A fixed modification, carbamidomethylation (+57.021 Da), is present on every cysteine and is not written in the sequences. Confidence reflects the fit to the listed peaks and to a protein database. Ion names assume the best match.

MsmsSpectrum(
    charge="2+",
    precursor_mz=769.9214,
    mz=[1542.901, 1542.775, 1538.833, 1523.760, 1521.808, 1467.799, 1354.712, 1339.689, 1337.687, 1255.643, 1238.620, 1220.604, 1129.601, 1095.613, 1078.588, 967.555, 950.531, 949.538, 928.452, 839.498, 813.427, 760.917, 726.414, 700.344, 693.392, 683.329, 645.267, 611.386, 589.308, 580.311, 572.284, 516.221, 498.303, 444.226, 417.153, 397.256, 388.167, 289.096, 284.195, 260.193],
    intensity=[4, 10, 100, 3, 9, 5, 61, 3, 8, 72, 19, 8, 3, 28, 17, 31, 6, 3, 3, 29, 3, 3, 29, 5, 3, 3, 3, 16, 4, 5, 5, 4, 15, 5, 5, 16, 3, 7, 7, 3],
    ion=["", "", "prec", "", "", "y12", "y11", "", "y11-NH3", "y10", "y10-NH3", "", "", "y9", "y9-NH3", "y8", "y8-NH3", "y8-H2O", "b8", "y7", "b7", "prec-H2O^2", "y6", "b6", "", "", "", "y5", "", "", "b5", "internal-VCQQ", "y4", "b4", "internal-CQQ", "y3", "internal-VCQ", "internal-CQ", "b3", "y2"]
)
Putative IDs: {"AIVCQQLDLTHLK": "99%"}
Molecular formula: C67H115N19O20S; Mass error: -0.3 ppm; Share of listed intensity explained: 89%; Backbone bonds with an ion: 11 of 12; Protein match: ATP-binding cassette sub-family E member 1 (Abce1, P61222); Protein positions: 198-210; Species: Mus musculus; Termini: one end was not made by the enzyme

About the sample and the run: Source species: Mus musculus. Experimental condition: treatment: proximity-dependent biotinylation of Lima1 interactors; extract: anti-biotin antibody enrichment of biotinylated peptides. Cleavage enzyme: trypsin. Instrument for these spectra: timsTOF Pro. Fragment peaks have been charge-reduced to 1+ wherever their charge could be determined.